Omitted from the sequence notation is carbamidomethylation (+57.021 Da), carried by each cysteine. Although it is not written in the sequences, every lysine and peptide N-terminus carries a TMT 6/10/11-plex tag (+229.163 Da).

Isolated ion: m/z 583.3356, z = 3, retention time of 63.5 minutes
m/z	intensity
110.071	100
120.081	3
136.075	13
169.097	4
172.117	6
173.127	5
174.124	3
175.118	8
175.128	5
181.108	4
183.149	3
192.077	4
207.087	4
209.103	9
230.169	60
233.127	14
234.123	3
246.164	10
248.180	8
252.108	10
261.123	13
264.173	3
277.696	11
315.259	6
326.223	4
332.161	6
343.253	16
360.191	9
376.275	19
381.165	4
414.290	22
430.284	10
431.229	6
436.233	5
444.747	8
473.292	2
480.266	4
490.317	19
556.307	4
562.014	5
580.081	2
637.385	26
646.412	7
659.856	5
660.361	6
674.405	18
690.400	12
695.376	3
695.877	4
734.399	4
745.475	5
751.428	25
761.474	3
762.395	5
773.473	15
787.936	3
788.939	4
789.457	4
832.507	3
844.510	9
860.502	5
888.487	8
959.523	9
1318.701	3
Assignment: no reliable match
Neutral mass: 1746.985 Da

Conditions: Material from Mus musculus was analysed. The peptides result from digestion with trypsin. MS2 spectra: HCD, acquired on Q Exactive Plus.